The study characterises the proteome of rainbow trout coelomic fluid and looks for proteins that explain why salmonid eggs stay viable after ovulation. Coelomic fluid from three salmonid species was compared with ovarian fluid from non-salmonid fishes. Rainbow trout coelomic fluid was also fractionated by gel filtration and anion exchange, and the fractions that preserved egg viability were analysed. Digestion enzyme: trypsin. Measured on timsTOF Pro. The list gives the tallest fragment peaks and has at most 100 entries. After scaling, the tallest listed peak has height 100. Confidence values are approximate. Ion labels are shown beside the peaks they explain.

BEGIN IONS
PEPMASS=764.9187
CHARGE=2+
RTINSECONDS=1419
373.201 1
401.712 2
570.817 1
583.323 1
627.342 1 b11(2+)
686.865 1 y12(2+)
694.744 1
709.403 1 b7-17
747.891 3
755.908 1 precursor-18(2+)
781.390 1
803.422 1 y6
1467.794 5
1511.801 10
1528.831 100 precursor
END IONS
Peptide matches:
1) RAATVVQHYLNTR (probable)
Formula: C66H109N23O19
Calculated monoisotopic mass: 1527.8270 Da
Cleavages seen: 3 of 12
Order not fixed by the main ion series: A2-Q7, H8-N11, T12-R13